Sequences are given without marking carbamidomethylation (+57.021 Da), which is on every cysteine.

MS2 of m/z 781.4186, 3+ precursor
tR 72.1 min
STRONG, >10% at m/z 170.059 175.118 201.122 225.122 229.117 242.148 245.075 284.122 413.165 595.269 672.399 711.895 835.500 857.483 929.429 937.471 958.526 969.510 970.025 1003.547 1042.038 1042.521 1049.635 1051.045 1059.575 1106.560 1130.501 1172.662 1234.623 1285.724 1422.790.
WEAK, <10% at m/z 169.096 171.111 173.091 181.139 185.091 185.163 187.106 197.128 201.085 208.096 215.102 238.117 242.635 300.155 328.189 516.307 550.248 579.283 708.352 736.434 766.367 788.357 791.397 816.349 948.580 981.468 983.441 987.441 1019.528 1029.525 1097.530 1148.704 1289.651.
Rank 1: LQYSDALEHLLTTGQGVVLER
Posterior probability: 0.99
Also possible: -
Mods: none
Chemical formula: C103H168N28O34
Mass error: +2.6 ppm
Bonds covered: 12 of 20
Organism: Homo sapiens
Residues whose order the peaks leave open: L1-Q2, S4-L7, G14-Q15, G16-V17, V18-E20
Labelled peaks:
ion	m/z
y19^2+	1051.05
b2	242.15
y10	1059.58
y11	1172.66
y8	857.48
y18^2+	969.51
y12	1285.72
b2-17	225.12
y6	672.40
y19-17^2+	1042.52
y9	958.53
y20-17^2+	1106.56
y1	175.12
y19-18^2+	1042.04
y13	1422.79
y13^2+	711.90
b7	791.40
y6-17^2+	328.19
internal DAL	300.16
y4	516.31

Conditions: Taxonomy: Homo sapiens. Experimental condition: strain: HCA2-hTert; material: primary fibroblasts; genotype: wild type; treatment: heavy SILAC labeling (13C6 Arg, 13C6 Lys); time: 4 days of labeling; medium: SILAC MEM with 15% dialyzed FBS; setting: confluent quiescent culture; fraction: 6. Acquired with HCD fragmentation.